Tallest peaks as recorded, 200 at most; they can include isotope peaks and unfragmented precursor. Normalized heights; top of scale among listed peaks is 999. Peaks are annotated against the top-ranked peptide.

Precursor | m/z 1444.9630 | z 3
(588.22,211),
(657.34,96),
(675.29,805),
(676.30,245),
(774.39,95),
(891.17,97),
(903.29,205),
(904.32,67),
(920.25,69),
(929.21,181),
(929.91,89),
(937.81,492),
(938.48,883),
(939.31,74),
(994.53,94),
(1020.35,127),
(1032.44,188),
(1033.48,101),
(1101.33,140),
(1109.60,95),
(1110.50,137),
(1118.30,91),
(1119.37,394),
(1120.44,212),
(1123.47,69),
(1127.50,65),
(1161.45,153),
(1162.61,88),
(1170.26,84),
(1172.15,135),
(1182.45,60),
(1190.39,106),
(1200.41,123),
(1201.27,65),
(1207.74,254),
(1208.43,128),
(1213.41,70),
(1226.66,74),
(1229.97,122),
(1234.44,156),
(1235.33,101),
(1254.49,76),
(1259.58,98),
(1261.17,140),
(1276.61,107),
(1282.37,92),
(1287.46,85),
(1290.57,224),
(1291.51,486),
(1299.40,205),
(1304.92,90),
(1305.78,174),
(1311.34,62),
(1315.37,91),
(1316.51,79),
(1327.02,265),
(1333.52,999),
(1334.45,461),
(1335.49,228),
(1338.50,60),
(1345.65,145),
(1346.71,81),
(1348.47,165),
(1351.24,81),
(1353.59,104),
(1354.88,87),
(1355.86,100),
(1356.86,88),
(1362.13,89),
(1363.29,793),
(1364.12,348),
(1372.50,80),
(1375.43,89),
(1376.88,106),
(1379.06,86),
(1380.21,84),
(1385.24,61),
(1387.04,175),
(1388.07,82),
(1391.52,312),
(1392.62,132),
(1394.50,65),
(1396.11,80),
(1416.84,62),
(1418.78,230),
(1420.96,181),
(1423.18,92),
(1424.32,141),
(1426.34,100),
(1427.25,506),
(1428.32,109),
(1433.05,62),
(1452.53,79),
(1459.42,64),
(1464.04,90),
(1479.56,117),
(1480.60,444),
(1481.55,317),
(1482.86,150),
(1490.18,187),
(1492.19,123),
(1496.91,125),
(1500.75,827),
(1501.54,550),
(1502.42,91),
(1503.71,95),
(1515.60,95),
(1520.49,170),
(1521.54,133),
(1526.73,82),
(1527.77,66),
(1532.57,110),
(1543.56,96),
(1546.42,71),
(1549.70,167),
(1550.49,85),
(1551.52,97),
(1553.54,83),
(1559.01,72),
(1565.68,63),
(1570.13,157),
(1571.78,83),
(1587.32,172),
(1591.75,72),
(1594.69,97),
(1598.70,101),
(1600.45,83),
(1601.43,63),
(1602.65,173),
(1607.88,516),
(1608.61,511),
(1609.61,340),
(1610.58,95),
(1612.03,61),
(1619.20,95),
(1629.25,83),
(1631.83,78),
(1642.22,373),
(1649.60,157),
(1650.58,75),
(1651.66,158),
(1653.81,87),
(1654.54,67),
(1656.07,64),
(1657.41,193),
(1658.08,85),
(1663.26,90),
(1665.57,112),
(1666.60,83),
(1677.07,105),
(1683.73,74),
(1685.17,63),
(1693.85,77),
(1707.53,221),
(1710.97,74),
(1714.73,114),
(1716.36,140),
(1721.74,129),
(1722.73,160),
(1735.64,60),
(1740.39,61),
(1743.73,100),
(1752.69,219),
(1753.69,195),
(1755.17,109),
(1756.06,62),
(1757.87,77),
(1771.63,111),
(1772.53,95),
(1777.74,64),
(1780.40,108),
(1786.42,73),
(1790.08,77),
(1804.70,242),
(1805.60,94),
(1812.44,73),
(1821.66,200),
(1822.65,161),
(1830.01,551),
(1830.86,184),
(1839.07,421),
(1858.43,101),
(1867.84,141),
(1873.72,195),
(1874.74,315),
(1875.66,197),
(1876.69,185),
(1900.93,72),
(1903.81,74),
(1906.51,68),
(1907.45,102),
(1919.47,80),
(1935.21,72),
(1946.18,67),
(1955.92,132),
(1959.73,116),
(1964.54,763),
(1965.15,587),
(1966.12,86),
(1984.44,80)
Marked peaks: y(6) (675.29) | y(7) (774.39) | y(9) (1032.44) | y(10) (1161.45) | y(11) (1290.57) | y(12) (1391.52) | y(14) (1649.60) | y(15) (1777.74) | y(16) (1874.74) | y(16)^2 (937.81) | y(19)^2 (1109.60) | y(21)^2 (1207.74) | y(22)^2 (1291.51) | y(24)^2 (1363.29) | y(25)^2 (1427.25) | y(26)^2 (1500.75) | y(28)^2 (1607.88) | y(29)^2 (1657.41) | y(30)^2 (1721.74) | y(31)^2 (1786.42) | b(7) (1020.35) | b(8) (1119.37) | b(9) (1234.44) | b(10) (1333.52) | b(11) (1480.60) | b(12) (1608.61) | b(13) (1665.57) | b(14) (1752.69) | b(14)-NH3 (1735.64) | b(15)-H3PO4 (1821.66) | b(27)-H2O^2 (1642.22) | b(33)-H2O^2 (1964.54) | y(5) or b(3) (588.22) | b(20)^2 or b(21)-H3PO4^2 (1229.97) | y(32)^2 or b(30)^2 (1830.01) | y(33)^2 or b(31)^2 (1873.72) | y(6) M+1 (676.30) | y(9) M+1 (1033.48) | b(8) M+1 (1120.44) | y(10) M+1 (1162.61) | b(9) M+1 (1235.33) | y(12) M+1 (1392.62) | b(11) M+1 (1481.55) | b(12) M+1 (1609.61) | y(14) M+1 (1650.58) | b(14) M+1 (1753.69) | b(15)-H3PO4 M+1 (1822.65) | y(16) M+1 (1875.66)
Peptide call: [+229.1629]-ENDSSEEVDVFQGSS[+79.9663]PVDDIPQEETEEEEVSTVNVR
Certainty: 90%
Lower-ranked matches: [+229.1629]-ENDSSEEVDVFQGS[+79.9663]SPVDDIPQEETEEEEVSTVNVR (prob. 10%)
Calculated mass: 4331.8805 Da
Error: -3.1 ppm
Matched intensity: 43%
From protein: Sister chromatid cohesion protein PDS5 homolog B (PDS5B, Q9NTI5)
Taxon: Homo sapiens
Neutral mass: 4331.867 Da

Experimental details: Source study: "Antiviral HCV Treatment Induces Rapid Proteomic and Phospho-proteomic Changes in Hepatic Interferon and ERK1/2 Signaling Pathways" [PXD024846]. Sample species: Homo sapiens. Sample details: material: liver biopsy; clinical group: chronic hepatitis C virus infection; treatment: before and after direct-acting antiviral therapy mixed in TMT plex. Instrument: Orbitrap Fusion. Fragment m/z values are accurate only to about 0.5.